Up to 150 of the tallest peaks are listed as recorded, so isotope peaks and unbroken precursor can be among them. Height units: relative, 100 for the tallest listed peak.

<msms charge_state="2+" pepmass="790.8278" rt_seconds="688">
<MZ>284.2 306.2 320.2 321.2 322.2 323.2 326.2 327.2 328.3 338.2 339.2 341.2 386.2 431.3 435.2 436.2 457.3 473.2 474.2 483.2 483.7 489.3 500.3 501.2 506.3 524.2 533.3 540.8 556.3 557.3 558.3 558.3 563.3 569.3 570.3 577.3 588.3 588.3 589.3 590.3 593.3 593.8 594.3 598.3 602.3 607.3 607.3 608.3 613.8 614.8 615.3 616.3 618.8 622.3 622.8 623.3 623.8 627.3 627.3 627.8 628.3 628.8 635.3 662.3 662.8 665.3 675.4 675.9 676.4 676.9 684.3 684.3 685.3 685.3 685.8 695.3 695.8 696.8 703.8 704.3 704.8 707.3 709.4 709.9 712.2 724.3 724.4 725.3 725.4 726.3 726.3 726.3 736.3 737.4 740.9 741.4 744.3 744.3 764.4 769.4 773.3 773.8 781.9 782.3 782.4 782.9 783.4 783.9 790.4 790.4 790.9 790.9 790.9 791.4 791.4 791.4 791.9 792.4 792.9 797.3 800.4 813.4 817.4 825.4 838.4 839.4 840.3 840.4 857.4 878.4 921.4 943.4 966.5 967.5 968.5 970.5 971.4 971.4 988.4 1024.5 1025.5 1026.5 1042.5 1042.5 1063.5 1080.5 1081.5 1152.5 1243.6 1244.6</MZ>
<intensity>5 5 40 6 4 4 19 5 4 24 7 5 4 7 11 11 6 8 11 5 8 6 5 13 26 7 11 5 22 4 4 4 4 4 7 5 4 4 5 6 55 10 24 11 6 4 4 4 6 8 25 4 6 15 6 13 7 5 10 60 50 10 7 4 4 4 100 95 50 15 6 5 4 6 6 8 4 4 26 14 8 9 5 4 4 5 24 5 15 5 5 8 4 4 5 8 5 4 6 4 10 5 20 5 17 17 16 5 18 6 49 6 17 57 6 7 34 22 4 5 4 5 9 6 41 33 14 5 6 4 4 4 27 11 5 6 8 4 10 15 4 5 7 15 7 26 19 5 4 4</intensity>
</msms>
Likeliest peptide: SSYYNQNMSAEMR (0.99)
PTMs: none
Elemental formula: C64H97N19O24S2
Mass error: +1.0 ppm
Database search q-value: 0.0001
Protein: Triacylglycerol lipase 5 (TGL5, Q12043)
Protein positions: 674-686
Observed mass: 1579.641 Da
Residues whose order the peaks leave open: M12-R13
Peak assignments: 306.2 [y2], 320.2 [b3-H2O], 338.2 [b3], 435.2 [y3], 473.2 [a4], 483.2 [b4-H2O], 489.3 [y4-NH3], 501.2 [b4], 506.3 [y4], 593.3 [y5], 598.3 [b5-NH3], 615.3 [b5], 616.3 [b5 iso1], 622.3 [y10 2+], 703.8 [y11 2+], 707.3 [y6-NH3], 724.4 [y6], 781.9 [p-H2O 2+], 838.4 [y7], 857.4 [b7], 966.5 [y8], 967.5 [y8 iso1], 970.5 [b8-H2O], 971.4 [b8-NH3], 988.4 [b8], 1063.5 [y9-NH3], 1080.5 [y9], 1081.5 [y9 iso1], 1243.6 [y10]

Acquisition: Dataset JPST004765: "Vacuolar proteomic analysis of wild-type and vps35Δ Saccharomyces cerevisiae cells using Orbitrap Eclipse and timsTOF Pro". The sample was prepared from Saccharomyces cerevisiae. The sample: strain: BY4741; material: isolated vacuoles; genotype: vps35 deletion; time: stationary phase. The proteins underwent trypsin digestion. Low-resolution MS/MS; allow 0.5 m/z on fragment masses.